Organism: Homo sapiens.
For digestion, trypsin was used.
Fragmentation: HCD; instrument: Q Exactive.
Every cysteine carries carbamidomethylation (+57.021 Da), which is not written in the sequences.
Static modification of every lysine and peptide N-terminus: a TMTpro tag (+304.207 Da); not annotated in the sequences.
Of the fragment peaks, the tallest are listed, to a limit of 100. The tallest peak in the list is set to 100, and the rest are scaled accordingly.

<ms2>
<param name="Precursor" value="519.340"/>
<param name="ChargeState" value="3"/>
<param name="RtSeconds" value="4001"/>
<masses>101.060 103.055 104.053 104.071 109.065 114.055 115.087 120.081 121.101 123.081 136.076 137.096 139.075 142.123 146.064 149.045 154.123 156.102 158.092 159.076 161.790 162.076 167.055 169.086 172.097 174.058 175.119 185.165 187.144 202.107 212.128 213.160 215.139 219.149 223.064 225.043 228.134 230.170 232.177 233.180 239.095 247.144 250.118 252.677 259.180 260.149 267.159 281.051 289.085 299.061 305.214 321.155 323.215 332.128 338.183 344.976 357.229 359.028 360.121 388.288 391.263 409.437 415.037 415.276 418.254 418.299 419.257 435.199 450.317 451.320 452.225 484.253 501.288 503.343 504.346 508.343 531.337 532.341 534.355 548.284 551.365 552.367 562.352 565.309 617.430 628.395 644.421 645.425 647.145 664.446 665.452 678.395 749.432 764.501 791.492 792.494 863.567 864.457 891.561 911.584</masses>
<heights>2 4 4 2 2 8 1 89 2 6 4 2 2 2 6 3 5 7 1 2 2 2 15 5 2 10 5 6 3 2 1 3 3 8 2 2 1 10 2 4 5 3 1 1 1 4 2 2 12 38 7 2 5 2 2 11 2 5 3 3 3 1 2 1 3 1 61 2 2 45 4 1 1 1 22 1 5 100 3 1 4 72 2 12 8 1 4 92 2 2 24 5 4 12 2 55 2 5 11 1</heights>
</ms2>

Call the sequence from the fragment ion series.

The precursor ion (m/z 519.340, charge 3+) has a neutral mass of 1554.998 Da.

The y series is read from the C-terminus and starts from water plus a proton (19.018):
y1 451.320: +432.302 = K(+304.21)
y2 552.367: +101.047 = T
y3 665.452: +113.085 = L/I
y5 911.584: +246.132 = possibly F + V
Subtract the last y ion from the whole peptide (MH+): 644.42 = a stretch of undetermined residues

Here is the b series, read from the N-terminus and starting from a proton (1.007):
b1 419.257: +418.250 = N with the terminal +304.21
b2 532.341: +113.084 = L/I
b3 645.425: +113.084 = L/I
b4 792.494: +147.069 = F
b5 891.561: +99.067 = V
Taking water and the last b ion from MH+ leaves 646.43 = a stretch of undetermined residues

The peptide comes out as NILFVITK, calculated mass 1554.999 Da. The mass differences alone cannot distinguish L from I.

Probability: 0.99
Peak identities: imm. F 120.081; internal-VI-CO 185.165; internal-IT-CO 187.144; internal-VI 213.160; internal-IT 215.139; internal-FV-CO 219.149; internal-FV 247.144; intact tag 305.214; a1 391.263; b1 419.257; y1 451.320; a2 504.346; b2 532.341; y2-H2O 534.355; y2 552.367; a3 617.430; b3-NH3 628.395; b3 645.425; y3 665.452; a4 764.501; b4 792.494; a5 863.567; b5 891.561; y5 911.584